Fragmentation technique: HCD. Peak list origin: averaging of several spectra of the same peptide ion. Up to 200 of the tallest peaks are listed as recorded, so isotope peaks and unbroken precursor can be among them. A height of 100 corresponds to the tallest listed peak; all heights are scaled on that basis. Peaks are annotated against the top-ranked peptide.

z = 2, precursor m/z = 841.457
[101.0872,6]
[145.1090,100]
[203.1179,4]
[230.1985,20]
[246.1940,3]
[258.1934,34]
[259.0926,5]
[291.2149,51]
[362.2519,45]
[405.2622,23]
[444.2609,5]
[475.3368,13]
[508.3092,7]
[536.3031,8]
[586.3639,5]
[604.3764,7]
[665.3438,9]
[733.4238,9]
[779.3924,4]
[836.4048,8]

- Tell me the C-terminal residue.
  K, that is, lysine.

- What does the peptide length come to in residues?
  Peptide length = 12 residues.

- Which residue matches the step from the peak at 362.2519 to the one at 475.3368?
  Gap of 113.0849 observed, consistent with residue mass 113.0841 for leucine or isoleucine (L/I).

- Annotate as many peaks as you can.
  145.1090: intact tag | 291.2149: y1 | 362.2519: y2 | 258.1934: b1 | 405.2622: b2 | 230.1985: a1 | 475.3368: y3 | 733.4238: y5 | 665.3438: b4 | 836.4048: b6 | 536.3031: b3 | 508.3092: a3 | 604.3764: y4 | 586.3639: y4-H2O | 259.0926: internal EE | 779.3924: b5

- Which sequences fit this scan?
  [iTRAQ4plex]-LFMENGIEELAK[iTRAQ4plex]
Match probability: 99%

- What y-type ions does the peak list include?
  y1, y2, y3, y4 and y5.

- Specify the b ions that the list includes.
  b1, b2, b3, b4, b5 and b6.